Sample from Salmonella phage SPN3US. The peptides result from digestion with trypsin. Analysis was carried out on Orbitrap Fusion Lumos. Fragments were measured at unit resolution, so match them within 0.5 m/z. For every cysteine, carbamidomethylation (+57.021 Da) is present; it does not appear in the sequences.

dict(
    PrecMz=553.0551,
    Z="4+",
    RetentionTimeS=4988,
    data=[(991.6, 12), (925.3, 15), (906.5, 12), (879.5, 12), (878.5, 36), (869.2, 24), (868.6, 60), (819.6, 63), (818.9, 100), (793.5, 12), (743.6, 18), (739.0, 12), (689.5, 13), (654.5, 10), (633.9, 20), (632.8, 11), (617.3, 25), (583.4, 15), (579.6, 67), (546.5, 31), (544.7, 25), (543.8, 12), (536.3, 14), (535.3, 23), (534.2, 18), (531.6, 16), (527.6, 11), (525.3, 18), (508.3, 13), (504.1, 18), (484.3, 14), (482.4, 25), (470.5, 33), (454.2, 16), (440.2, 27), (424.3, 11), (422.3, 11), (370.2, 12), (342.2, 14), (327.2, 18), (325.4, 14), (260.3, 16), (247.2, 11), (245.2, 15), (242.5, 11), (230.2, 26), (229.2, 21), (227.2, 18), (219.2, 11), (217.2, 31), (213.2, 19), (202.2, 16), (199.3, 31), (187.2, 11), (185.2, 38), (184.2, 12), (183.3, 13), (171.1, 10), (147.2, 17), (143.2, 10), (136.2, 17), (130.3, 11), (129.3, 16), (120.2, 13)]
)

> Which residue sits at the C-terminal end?
K, that is, lysine.

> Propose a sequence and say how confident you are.
NDMLVGGIRPHLYCLPILK
Certainty: 99%

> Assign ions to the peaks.
129.3 (y1-H2O) | 136.2 (imm. Y) | 147.2 (y1) | 202.2 (a2) | 213.2 (b2-NH3) | 230.2 (b2) | 260.3 (y2) | 470.5 (y4) | 527.6 (b10(2+) or y13(3+)) | 546.5 (y14(3+)) | 583.4 (y5) | 743.6 (y6) | 818.9 (y14(2+)) | 868.6 (y15(2+)) | 906.5 (y7) | 925.3 (y16(2+))

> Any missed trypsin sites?
No missed sites.

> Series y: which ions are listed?
y1, y2, y4, y5, y6, y7, y14, y15 and y16.

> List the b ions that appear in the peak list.
b2.

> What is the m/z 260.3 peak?
Identity of m/z 260.3: y2 - the last 2 residues (LK), charge 1+.